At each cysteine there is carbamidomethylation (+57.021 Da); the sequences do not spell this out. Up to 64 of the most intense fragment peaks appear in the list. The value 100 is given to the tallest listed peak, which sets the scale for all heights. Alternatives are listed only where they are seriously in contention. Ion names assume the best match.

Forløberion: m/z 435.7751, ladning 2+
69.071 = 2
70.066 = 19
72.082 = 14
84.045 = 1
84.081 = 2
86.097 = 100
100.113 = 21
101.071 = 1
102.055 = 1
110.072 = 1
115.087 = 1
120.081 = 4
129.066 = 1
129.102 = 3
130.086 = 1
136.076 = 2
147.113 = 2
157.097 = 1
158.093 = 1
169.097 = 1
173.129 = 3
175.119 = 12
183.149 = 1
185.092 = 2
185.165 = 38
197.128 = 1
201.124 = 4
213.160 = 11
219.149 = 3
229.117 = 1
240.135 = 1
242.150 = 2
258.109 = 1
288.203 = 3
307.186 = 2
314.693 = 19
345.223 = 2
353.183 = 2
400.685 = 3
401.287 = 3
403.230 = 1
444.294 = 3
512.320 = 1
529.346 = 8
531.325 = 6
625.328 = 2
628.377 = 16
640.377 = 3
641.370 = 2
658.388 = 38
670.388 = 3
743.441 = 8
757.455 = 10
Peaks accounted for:
y1 175.12
y2 288.20
y3 401.29
y4 529.35
y5 658.39
y6 757.46
b2 213.16
y1-17 158.09
y4-17 512.32
y5-18 640.38
a2 185.17
VE-28 internal 201.12
VE internal 229.12
QL internal 242.15
EQ internal 258.11
imm(V) 72.08
imm(E-18) 84.05
imm(L/I) 86.10
imm(Q) 101.07
imm(E) 102.06
First choice: IVEQLIR
Confidence in the match: high
Modified residues: none
Matched intensity: 64%
Protein match: LysR family transcriptional regulator (EHO51_01440, A0A3G8MB57)
Residues: 202-208
Precursor neutral mass: 869.536 Da

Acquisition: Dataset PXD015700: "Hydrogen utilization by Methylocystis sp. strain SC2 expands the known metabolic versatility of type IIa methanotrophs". The sample comes from Methylocystis hydrogenophila. Recorded for this sample: strain: SC2; material: cells. Proteolysis was carried out with trypsin. The measurements were made on Q Exactive.